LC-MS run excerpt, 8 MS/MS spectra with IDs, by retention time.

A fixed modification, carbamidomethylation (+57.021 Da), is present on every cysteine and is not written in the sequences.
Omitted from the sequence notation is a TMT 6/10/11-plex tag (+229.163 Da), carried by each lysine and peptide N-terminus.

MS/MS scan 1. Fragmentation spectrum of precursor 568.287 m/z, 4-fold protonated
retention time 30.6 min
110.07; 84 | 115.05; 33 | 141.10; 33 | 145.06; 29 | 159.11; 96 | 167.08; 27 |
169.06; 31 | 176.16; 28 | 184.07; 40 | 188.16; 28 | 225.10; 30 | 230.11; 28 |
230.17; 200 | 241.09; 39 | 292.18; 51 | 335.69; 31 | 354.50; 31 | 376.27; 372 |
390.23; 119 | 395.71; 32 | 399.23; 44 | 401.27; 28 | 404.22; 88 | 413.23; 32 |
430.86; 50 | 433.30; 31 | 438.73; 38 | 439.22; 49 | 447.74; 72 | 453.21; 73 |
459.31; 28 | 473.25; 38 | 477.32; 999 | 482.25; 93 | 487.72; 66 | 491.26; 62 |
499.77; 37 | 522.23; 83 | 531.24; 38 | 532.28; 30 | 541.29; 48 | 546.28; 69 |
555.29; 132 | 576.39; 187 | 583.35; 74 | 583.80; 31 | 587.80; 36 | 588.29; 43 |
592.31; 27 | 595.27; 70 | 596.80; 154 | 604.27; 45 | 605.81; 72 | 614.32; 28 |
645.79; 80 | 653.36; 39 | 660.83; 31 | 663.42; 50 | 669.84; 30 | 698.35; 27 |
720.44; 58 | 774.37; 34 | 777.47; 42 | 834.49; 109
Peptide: GRAS(+79.97)SHSSQTQGGGSVTK (prob. 95%)
Explained intensity: 67%
Cleavages seen: 9 of 17
Measured neutral mass: 2269.119 Da
Peak identities:
- y1, 376.27
- y2, 477.32
- y3, 576.39
- y4, 663.42
- y5, 720.44
- y6, 777.47
- y7, 834.49
- b6^2, 453.21
- b9^2, 604.27
- y2-H2O, 459.31
- b4-H3PO4, 583.35
- b4-H3PO4^2, 292.18
- b5-H3PO4^2, 335.69
- b6-H3PO4^2, 404.22
- b7-H3PO4^2, 447.74
- b7-H2O^2, 487.72
- b8-H3PO4^2, 491.26
- b8-H2O^2, 531.24
- b9-H3PO4^2, 555.29
- b9-H2O^2, 595.27
- b10-H3PO4^2, 605.81
- b10-H2O^2, 645.79
- b11-H3PO4^2, 669.84
- b12-H3PO4^2, 698.35
- GG internal, 115.05
- GS internal, 145.06
- SH internal, 225.10
- QT internal, 230.11
- immonium H, 110.07
- intact tag, 230.17

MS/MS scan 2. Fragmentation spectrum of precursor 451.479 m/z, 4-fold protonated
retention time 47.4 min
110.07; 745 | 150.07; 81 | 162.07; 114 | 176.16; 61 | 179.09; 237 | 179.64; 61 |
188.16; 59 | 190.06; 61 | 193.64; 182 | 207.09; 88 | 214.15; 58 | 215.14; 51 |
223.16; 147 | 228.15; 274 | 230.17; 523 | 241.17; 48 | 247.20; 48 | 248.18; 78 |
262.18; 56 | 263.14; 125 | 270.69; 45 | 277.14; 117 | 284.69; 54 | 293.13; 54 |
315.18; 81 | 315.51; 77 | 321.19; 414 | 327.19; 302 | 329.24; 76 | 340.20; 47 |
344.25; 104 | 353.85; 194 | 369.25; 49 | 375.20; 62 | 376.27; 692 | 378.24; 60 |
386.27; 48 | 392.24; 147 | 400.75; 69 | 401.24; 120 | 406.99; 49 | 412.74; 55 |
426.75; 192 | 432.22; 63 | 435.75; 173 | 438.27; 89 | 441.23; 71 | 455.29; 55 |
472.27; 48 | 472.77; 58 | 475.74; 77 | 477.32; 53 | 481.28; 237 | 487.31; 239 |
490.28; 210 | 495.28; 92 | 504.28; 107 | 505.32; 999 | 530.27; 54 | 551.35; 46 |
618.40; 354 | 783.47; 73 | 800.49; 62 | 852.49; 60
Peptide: RS(+79.97)LTNS(+79.97)HLEK (prob. 90%); or RS(+79.97)LT(+79.97)NSHLEK (prob. 5%)
Localization is not certain.
Explained intensity: 52%
Cleavages seen: 7 of 9
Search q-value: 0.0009
Measured neutral mass: 1801.887 Da
Peak identities (top candidate):
- y1, 376.27
- y2, 505.32
- y3, 618.40
- y4^2, 378.24
- b1, 386.27
- b1^2, 193.64
- b2^2, 277.14
- b5^2, 441.23
- y2-H2O, 487.31
- y5-H3PO4^2, 412.74
- b2-H3PO4, 455.29
- b2-H3PO4^2, 228.15
- b3-H3PO4^2, 284.69
- b4-H2O^2, 375.20
- b5-H3PO4, 783.47
- b5-H3PO4^2, 392.24
- b5-H2O^2, 432.22
- b6-H3PO4^2, 475.74
- LT internal, 215.14
- immonium H, 110.07
- intact tag, 230.17

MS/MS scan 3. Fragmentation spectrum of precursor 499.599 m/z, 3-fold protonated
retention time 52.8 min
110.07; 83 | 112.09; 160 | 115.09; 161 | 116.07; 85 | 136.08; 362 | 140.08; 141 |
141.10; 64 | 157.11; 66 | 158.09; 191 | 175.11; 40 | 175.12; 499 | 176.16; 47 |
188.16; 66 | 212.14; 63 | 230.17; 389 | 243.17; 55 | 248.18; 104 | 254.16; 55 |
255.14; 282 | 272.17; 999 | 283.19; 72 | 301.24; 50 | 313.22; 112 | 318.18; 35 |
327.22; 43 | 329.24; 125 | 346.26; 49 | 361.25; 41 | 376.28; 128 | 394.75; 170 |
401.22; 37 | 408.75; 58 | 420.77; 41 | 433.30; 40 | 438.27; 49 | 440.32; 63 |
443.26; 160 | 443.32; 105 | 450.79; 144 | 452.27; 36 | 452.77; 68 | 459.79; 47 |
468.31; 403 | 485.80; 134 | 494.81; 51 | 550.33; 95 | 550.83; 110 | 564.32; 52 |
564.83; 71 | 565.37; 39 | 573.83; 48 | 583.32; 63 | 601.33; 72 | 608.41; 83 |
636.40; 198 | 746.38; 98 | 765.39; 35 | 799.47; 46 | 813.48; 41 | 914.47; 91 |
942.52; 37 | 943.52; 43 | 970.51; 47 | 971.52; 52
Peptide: VRPAYS(+79.97)LEPR (prob. 99%)
Explained intensity: 62%
Cleavages seen: 7 of 9
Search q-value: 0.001
Measured neutral mass: 1495.775 Da
Peak identities:
- y1, 175.12
- y2, 272.17
- y3, 401.22
- b1, 329.24
- b2^2, 243.17
- b4^2, 327.22
- b5^2, 408.75
- y1-H2O, 157.11
- y1-NH3, 158.09
- y2-H2O, 254.16
- y2-NH3, 255.14
- y5-H3PO4, 583.32
- y6-H3PO4, 746.38
- y8-H3PO4, 914.47
- b2-NH3, 468.31
- b3-NH3, 565.37
- b3-NH3^2, 283.19
- b4-NH3, 636.40
- b5-NH3, 799.47
- b6-H3PO4^2, 443.26
- b8-H3PO4^2, 564.32
- a1, 301.24
- immonium R-NH3, 112.09
- immonium Y, 136.08
- intact tag, 230.17
- b8-H3PO4^2 M+1, 564.83

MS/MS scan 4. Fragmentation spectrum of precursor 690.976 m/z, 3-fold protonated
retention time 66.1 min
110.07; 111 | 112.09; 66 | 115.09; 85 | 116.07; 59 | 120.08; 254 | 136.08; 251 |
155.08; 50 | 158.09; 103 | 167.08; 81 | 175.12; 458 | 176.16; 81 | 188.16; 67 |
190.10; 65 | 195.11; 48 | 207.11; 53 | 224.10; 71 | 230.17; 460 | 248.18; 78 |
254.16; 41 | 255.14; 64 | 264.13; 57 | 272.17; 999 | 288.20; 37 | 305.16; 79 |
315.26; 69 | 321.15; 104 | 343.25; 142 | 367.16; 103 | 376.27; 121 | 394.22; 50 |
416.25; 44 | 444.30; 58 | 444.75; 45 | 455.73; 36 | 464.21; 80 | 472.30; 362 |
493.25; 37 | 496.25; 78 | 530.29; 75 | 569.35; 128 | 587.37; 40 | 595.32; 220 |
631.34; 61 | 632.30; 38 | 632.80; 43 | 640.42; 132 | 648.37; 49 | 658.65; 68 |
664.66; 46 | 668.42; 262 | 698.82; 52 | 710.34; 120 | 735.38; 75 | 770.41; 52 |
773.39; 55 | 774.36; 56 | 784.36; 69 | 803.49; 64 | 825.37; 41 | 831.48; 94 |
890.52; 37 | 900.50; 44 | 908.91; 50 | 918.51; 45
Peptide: WNTRES(+79.97)YDDVSSFR (prob. 95%)
Explained intensity: 36%
Cleavages seen: 9 of 13
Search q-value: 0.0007
Measured neutral mass: 2069.906 Da
Peak identities:
- y1, 175.12
- y4, 496.25
- y5, 595.32
- y6, 710.34
- y7, 825.37
- b1, 416.25
- b2, 530.29
- b3, 631.34
- b4^2, 394.22
- y1-NH3, 158.09
- y2-NH3, 305.16
- b4-NH3, 770.41
- b6-H3PO4^2, 493.25
- b8-H3PO4^2, 632.30
- immonium R-NH3, 112.09
- immonium F, 120.08
- immonium Y, 136.08
- intact tag, 230.17
- b8-H3PO4^2 M+1, 632.80

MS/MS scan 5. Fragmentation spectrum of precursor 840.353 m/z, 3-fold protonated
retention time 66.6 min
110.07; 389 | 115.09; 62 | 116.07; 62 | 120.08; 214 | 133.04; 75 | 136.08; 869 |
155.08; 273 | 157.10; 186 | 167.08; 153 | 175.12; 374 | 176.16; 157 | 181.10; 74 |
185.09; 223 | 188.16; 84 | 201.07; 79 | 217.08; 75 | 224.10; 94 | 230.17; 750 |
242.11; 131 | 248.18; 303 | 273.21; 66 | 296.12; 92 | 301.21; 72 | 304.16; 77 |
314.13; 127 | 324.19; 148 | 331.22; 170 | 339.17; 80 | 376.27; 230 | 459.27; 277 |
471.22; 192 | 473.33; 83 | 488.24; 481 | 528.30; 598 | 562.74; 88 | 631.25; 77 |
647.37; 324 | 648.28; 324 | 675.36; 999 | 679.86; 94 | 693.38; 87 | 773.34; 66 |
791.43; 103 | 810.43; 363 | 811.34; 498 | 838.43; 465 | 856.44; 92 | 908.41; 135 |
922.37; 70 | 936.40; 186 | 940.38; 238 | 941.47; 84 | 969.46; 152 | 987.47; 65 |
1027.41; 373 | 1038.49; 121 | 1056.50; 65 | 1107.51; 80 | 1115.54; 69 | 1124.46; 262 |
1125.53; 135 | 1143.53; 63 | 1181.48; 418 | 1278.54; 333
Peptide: TQS(+79.97)FYMSSPGPSEYCPSER (prob. 99%)
Explained intensity: 75%
Cleavages seen: 14 of 18
Measured neutral mass: 2518.037 Da
Peak identities:
- y1, 175.12
- y2, 304.16
- y4, 488.24
- y5, 648.28
- y6, 811.34
- y7, 940.38
- y8, 1027.41
- y9, 1124.46
- y9^2, 562.74
- y10, 1181.48
- y11, 1278.54
- b1, 331.22
- b2, 459.27
- b4, 773.34
- b5, 936.40
- y4-NH3, 471.22
- y5-NH3, 631.25
- y7-H2O, 922.37
- b3-H3PO4, 528.30
- b4-H3PO4, 675.36
- b5-H3PO4, 838.43
- b6-H3PO4, 969.46
- b7-H3PO4, 1056.50
- b8-H3PO4, 1143.53
- a5, 908.41
- PG internal, 155.08
- SP-CO internal, 157.10
- SP-H2O internal, 167.08
- SP internal, 185.09
- SE internal, 217.08
- SPG-H2O internal, 224.10
- SPG internal, 242.11
- PSE-H2O internal, 296.12
- PSE internal, 314.13
- SPGP internal, 339.17
- immonium F, 120.08
- immonium C(cam), 133.04
- immonium Y, 136.08
- intact tag, 230.17

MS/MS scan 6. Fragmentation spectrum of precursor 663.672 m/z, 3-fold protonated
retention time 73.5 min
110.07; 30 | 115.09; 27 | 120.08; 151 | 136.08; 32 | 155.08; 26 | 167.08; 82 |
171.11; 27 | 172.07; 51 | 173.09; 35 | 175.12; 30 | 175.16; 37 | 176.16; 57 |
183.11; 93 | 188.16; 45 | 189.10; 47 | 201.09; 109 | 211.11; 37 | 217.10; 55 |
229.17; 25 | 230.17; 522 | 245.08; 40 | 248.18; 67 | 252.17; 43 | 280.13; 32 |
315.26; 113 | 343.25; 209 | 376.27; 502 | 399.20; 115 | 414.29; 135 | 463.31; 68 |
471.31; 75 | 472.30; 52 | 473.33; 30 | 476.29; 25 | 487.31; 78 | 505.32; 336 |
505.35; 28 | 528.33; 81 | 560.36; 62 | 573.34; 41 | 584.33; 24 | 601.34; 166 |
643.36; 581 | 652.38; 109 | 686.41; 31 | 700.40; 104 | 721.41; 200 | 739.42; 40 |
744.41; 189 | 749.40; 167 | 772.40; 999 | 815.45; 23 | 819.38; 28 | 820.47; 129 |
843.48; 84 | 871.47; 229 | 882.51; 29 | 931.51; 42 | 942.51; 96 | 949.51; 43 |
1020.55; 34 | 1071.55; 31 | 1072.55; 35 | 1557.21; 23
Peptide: IAGGDEVAEVS(+79.97)FEK (prob. 99%)
Explained intensity: 73%
Cleavages seen: 13 of 13
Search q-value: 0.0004
Measured neutral mass: 1987.994 Da
Peak identities:
- y1, 376.27
- y2, 505.32
- y3, 652.38
- y4, 819.38
- b1, 343.25
- b2, 414.29
- b3, 471.31
- b4, 528.33
- b5, 643.36
- b6, 772.40
- b7, 871.47
- b8, 942.51
- b9, 1071.55
- y2-H2O, 487.31
- y4-H3PO4, 721.41
- y5-H3PO4, 820.47
- y6-H3PO4, 949.51
- y7-H3PO4, 1020.55
- a1, 315.26
- a6, 744.41
- a7, 843.48
- VA internal, 171.11
- AE-CO internal, 173.09
- AE internal, 201.09
- DE internal, 245.08
- immonium F, 120.08
- intact tag, 230.17
- b9 M+1, 1072.55

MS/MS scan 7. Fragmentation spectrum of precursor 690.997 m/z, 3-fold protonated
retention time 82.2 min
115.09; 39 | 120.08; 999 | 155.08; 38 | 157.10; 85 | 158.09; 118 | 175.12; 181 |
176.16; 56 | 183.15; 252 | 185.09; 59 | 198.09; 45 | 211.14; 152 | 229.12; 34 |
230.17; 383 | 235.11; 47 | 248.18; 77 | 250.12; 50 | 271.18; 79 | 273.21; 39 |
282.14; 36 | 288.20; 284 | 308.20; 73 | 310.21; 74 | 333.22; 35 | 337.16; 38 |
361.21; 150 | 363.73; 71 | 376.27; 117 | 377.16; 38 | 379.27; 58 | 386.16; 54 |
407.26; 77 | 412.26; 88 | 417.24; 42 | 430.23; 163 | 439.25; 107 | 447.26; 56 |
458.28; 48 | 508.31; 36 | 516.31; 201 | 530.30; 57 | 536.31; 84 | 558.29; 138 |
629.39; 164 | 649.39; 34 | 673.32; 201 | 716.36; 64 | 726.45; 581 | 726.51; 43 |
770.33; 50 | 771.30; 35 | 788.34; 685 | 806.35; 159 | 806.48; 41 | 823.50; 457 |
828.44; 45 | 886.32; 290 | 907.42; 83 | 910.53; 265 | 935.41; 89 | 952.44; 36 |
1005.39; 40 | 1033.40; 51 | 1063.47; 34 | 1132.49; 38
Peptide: MS(+79.97)QDDFQSPPIVELR (prob. 99%)
Explained intensity: 83%
Cleavages seen: 11 of 14
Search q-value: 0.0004
Measured neutral mass: 2069.969 Da
Peak identities:
- y1, 175.12
- y2, 288.20
- y3, 417.24
- y4, 516.31
- y5, 629.39
- y6, 726.45
- y6^2, 363.73
- y7, 823.50
- y7^2, 412.26
- y8, 910.53
- b1, 361.21
- b5, 886.32
- b6, 1033.40
- y1-NH3, 158.09
- y2-NH3, 271.18
- y7-NH3, 806.48
- y8-NH3^2, 447.26
- b2-H3PO4, 430.23
- b3-H3PO4, 558.29
- b4-H3PO4, 673.32
- b5-H3PO4, 788.34
- b6-H3PO4, 935.41
- b7-H3PO4, 1063.47
- a1, 333.22
- a6, 1005.39
- SP-CO internal, 157.10
- PI-CO internal, 183.15
- SP internal, 185.09
- PI internal, 211.14
- VE internal, 229.12
- SPP internal, 282.14
- PPI internal, 308.20
- PIV internal, 310.21
- PPIV internal, 407.26
- PIVE internal, 439.25
- PPIVE internal, 536.31
- PPIVEL internal, 649.39
- immonium F, 120.08
- intact tag, 230.17

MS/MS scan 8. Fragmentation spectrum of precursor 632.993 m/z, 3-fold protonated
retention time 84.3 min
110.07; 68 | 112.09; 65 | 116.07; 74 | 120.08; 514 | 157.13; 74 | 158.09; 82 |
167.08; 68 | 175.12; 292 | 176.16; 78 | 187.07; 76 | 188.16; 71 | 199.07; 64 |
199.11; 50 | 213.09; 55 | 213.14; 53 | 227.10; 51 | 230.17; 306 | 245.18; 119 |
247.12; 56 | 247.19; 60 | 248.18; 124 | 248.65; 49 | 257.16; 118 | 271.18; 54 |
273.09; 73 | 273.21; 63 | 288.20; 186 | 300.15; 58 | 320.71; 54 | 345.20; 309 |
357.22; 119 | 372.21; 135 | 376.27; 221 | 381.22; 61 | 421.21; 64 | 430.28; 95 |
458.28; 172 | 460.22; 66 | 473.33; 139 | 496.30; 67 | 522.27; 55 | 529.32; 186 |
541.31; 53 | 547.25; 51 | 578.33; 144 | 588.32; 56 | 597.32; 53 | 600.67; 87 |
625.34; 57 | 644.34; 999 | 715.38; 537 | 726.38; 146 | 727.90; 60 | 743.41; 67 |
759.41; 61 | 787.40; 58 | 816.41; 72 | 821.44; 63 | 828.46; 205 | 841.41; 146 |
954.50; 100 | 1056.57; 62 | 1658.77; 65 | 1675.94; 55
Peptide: DLADALLDTERS(+79.97)LR (prob. 98%)
Explained intensity: 54%
Cleavages seen: 9 of 13
Measured neutral mass: 1895.957 Da
Peak identities:
- y1, 175.12
- y2, 288.20
- b1, 345.20
- b2, 458.28
- b3, 529.32
- b4, 644.34
- b5, 715.38
- b6, 828.46
- b8, 1056.57
- y1-NH3, 158.09
- y2-NH3, 271.18
- y3-H3PO4, 357.22
- y4-H3PO4^2, 257.16
- y6-H3PO4, 743.41
- y6-H3PO4^2, 372.21
- y10-H3PO4^2, 578.33
- y13-H3PO4^2, 727.90
- a2, 430.28
- AD internal, 187.07
- LAD internal, 300.15
- immonium R-NH3, 112.09
- intact tag, 230.17

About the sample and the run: Organism of origin: Homo sapiens. Sample conditions: strain: KKU-213; material: biliary tract cancer cells; extract: IMAC phosphopeptide enrichment. Protease for the digest: trypsin. Data were collected on Q Exactive.